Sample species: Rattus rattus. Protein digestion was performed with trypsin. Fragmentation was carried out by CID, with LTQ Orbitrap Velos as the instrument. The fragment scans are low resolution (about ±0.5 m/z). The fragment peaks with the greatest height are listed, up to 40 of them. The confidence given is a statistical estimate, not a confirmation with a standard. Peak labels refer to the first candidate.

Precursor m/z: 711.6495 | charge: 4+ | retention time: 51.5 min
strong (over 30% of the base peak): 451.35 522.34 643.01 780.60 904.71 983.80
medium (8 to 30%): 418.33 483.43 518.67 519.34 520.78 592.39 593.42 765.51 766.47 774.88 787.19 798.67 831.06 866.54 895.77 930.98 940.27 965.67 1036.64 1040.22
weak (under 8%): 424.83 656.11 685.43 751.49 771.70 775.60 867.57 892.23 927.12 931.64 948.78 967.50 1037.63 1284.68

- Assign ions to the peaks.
  451.35 = y1; 522.34 = y2; 593.42 = y3; 765.51 = y5; 780.60 = y12^2; 520.78 = y12^3; 831.06 = y13^2; 904.71 = y14^2; 940.27 = y15^2; 418.33 = b1; 519.34 = b2; 866.54 = b5; 965.67 = b6; 483.43 = b6^2; 1036.64 = b7; 592.39 = b8^2; 1284.68 = b9; 643.01 = b9^2; 927.12 = b14^2; 983.80 = b15^2; 1040.22 = b16^2; 771.70 = y12-H2O^2; 685.43 = b4-H2O; 775.60 = b12-H2O^2; 766.47 = y5 isotope; 867.57 = b5 isotope; 1037.63 = b7 isotope

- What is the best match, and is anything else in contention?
  [+304.2054]-ITPSYVAFTPEGERLIGDAAK[+304.2054]
ID confidence: almost certain

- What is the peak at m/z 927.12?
  The signal at m/z 927.12 is annotated b14^2: the first 14 residues (ITPSYVAFTPEGER), charge 2+.